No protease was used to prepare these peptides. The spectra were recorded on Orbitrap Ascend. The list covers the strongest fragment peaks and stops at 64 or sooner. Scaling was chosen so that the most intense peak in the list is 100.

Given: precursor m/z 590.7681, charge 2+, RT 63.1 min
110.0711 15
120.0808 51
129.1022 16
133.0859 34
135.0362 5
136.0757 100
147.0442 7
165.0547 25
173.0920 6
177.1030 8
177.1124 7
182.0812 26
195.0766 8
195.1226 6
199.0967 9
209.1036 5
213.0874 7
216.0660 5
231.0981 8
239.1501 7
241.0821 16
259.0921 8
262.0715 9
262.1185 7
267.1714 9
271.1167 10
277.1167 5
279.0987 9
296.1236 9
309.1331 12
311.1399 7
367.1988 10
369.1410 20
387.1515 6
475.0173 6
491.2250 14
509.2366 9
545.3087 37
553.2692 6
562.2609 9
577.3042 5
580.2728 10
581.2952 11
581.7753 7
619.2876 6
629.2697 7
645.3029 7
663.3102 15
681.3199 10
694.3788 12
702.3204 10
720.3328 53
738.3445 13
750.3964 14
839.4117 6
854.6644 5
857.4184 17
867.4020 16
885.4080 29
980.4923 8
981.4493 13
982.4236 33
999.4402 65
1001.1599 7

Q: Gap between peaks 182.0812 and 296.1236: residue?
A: The gap equals 114.0424 and corresponds to asparagine (N), which has a residue mass of 114.0429.

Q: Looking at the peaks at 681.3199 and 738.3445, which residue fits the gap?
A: The difference is 57.0246, which corresponds to glycine (G), residue mass 57.0215.

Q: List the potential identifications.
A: EEIHATGFNY, confident, 99%

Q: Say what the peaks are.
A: imm(Y) 136.0757; b7-H2O+ 720.3328; imm(F) 120.0808; b9-NH3+ 982.4236; b8+ 885.4080; y1+ 182.0812; a8+ 857.4184; b8-H2O+ 867.4020; b2-H2O+ 241.0821; imm(H) 110.0711; b6-H2O+ 663.3102; b4-H2O+ 491.2250; b7+ 738.3445; b9-H2O+ 981.4493; b5+ 580.2728; b6+ 681.3199; b5-H2O+ 562.2609; b4+ 509.2366; y2+ 296.1236; y2-NH3+ 279.0987; b2+ 259.0921; a2+ 231.0981; internal-FN 262.1185; internal-AT 173.0920; internal-HA 209.1036
Looks chimeric with: EEQVLDVKGY (2+, m/z 590.30): y3+ 367.1988; b3+ 387.1515; y5+ 581.2952; y6+ 694.3788